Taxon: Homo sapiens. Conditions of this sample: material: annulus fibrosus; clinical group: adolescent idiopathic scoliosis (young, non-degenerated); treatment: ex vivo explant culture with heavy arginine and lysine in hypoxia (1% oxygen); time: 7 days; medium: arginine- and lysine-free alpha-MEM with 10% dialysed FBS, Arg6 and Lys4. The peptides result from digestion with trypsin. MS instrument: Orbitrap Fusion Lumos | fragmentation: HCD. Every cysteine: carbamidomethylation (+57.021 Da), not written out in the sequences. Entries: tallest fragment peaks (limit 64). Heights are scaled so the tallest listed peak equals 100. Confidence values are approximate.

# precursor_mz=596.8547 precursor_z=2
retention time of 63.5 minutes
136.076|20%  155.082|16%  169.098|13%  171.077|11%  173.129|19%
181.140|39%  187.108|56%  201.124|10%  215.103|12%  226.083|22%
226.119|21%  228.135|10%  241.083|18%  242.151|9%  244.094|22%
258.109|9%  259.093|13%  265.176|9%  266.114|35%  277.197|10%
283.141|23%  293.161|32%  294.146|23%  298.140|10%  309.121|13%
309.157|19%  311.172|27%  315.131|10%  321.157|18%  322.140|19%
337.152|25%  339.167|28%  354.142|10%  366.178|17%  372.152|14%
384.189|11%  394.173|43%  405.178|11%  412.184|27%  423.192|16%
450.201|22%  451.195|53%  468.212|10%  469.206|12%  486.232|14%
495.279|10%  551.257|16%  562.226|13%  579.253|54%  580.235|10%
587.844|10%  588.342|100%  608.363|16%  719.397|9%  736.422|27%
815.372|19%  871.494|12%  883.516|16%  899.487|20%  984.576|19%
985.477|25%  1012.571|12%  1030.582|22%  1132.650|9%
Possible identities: {"R(+6.02)FNALQYLR(+6.02)": 0.99}
Modified residues: a heavy SILAC label on R1 and a heavy SILAC label on R9 | Elemental formula: C42[13C]12H85N17O13 | Cleavages seen: 7 of 8 | Protein match: Lumican (LUM, P51884) | Residues: 227-235 | Protein's organism: Homo sapiens | Observed mass: 1191.695 Da
Peak labels:
  588.34 precursor-17(2+)
  181.14 y1
  736.42 b6
  1030.58 y8
  899.49 b7
  136.08 Imm-Y
  984.58 a8
  883.52 y7
  608.36 b5
  1012.57 b8
  871.49 a7
  277.20 y2-17
  587.84 precursor-18(2+)
  495.28 b4
  719.40 b6-17